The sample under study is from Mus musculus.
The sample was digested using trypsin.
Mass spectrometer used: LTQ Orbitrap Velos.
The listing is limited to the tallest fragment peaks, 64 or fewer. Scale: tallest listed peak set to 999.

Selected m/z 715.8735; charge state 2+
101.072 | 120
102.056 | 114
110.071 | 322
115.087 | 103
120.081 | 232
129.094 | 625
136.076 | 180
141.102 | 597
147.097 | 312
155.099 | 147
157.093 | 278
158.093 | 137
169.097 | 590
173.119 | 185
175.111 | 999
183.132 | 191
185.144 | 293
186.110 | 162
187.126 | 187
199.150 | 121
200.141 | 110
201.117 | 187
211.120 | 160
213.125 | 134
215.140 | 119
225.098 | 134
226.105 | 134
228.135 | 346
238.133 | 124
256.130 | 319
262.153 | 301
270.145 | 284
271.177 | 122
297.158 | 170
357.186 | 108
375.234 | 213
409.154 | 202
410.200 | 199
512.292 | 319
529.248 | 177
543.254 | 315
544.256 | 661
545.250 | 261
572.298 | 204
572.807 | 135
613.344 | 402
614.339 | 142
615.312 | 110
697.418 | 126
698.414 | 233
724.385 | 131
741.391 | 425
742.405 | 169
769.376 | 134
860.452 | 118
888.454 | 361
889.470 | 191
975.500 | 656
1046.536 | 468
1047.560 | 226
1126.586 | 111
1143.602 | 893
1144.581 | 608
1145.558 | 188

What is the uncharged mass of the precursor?
1429.732 Da, calculated as (m/z − 1.00728) × 2.

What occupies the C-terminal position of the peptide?
Arginine, symbol R.

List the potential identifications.
  SSLPASFQTHISR | high

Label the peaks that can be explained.
101.07: Q immonium, 110.07: H immonium, 120.08: F immonium, 158.09: y1-NH3, 256.13: internal PAS, 262.15: y2, 270.15: b3-H2O, 375.23: y3, 512.29: y4, 572.30: y10++, 613.34: y5, 724.39: y6-NH3, 741.39: y6, 888.45: y7, 975.50: y8, 1046.54: y9, 1126.59: y10-NH3, 1143.60: y10

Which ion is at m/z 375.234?
The ion y3 accounts for m/z 375.234: the last 3 residues (ISR), charge 1+.

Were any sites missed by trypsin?
Missed cleavages: none.